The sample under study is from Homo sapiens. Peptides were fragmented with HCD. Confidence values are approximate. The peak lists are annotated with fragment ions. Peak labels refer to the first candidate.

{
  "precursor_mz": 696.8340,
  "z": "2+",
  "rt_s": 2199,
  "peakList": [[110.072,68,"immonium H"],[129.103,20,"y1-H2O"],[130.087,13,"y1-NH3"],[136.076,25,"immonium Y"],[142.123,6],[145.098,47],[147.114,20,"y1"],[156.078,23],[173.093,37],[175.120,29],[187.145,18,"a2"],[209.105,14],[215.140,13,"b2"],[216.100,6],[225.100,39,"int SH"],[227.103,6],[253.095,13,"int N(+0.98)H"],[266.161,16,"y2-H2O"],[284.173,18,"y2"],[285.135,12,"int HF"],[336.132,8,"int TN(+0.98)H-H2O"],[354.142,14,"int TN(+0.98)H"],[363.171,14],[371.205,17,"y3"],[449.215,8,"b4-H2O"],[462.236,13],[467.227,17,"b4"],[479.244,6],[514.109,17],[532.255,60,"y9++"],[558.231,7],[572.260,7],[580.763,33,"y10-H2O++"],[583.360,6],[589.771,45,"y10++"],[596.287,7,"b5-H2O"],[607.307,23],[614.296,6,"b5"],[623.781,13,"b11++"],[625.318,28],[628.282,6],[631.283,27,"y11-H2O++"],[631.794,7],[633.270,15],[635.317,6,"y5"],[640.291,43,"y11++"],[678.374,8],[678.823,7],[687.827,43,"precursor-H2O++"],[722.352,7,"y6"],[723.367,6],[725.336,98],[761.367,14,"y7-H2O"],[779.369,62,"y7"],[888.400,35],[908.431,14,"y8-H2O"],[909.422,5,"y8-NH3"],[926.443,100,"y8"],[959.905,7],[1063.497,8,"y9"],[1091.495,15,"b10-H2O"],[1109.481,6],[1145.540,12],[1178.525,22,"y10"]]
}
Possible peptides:
1. ITN(+0.98)HFGSTYSHK - 99%
Formula: C62H89N17O20
Calculated mass: 1391.6470 Da
Share of listed intensity explained: 64%
Backbone bonds with an ion: 10 of 11
Protein: Leucine-rich repeats and immunoglobulin-like domains protein 1 (LRIG1, Q96JA1)
Residues: 579-590
Organism: Homo sapiens
Measured neutral mass: 1391.653 Da
Order not shown by the fragments: T8-Y9